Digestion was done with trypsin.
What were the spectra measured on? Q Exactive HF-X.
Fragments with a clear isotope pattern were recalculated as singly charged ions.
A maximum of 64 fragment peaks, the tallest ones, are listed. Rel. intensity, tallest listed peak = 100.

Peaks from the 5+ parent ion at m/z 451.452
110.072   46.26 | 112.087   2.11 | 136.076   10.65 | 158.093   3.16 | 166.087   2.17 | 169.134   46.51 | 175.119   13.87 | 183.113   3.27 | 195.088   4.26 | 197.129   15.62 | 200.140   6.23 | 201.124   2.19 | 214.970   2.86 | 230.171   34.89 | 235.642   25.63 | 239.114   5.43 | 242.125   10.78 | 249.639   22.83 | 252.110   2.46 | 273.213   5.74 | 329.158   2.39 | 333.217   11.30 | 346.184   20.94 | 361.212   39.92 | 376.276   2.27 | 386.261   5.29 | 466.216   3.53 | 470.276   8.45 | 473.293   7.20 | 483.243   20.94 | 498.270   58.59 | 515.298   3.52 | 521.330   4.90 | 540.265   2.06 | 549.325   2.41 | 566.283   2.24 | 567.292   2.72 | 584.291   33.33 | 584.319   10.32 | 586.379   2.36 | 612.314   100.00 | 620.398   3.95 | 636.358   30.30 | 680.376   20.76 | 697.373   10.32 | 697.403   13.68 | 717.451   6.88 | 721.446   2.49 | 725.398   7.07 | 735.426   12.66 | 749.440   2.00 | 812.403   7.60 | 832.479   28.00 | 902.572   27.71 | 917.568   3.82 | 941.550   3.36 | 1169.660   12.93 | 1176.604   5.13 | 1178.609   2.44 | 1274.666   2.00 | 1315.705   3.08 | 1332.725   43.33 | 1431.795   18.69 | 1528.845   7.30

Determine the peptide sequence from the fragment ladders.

The precursor sits at m/z 451.452 with charge 5+, so the neutral mass is 2252.224 Da.

y ladder from the C-terminus, baseline water + proton = 19.018:
y1 175.119: +156.101 = R
y3 346.184: +171.065 = a gap, perhaps G + N
y4 483.243: +137.059 = H
y5 584.291: +101.048 = T
y6 697.373: +113.082 = L/I
y7 812.403: +115.030 = D
y8 1169.660: +357.257 = K(+229.16)
y9 1332.725: +163.065 = Y
y10 1431.795: +99.070 = V
y11 1528.845: +97.050 = P
From: last y ion; to: whole peptide (MH+); difference: 724.39 = unidentified residues

b series from the N-terminal end, starting value H+ (1.007):
b1 361.212: +360.205 = M with the terminal +229.16
b2 498.270: +137.058 = H
b3 612.314: +114.044 = N
b4 725.398: +113.084 = L/I

Reading, N- to C-terminus: (+229.16)-MHNLPVYK(+229.16)DLTH<171.065>R (unresolved stretches are given as masses). L stands for leucine or isoleucine, which have the same mass.

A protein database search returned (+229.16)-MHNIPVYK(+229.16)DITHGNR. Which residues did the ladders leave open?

171.065 = GN (calculated 171.064)
Its calculated mass is 2252.225 Da, and the precursor gives 2252.224.

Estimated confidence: 99%
Peaks accounted for: y1 175.119, y3 346.184, y4 483.243, y4++ 242.125, y5 584.291, y6 697.373, y7 812.403, y8 1169.660, y9 1332.725, y10 1431.795, y11 1528.845, b1 361.212, b2 498.270, b2++ 249.639, b3 612.314, b4 725.398, y1-NH3 158.093, y3-NH3 329.158, y4-NH3 466.216, y5-H2O 566.283, y9-NH3 1315.705, a1 333.217, a2 470.276, a3 584.319, a4 697.403, PV-CO internal 169.134, HG internal 195.088, PV internal 197.129, TH internal 239.114, HN internal 252.110, K(+229.16)D internal 473.293, YK(+229.16) internal 521.330, K(+229.16)DI internal 586.379, VYK(+229.16) internal 620.398, YK(+229.16)D internal 636.358, PVYK(+229.16) internal 717.451, VYK(+229.16)D internal 735.426, YK(+229.16)DI internal 749.440, PVYK(+229.16)D internal 832.479, imm(H) 110.072, imm(R-NH3) 112.087, imm(Y) 136.076, intact tag 230.171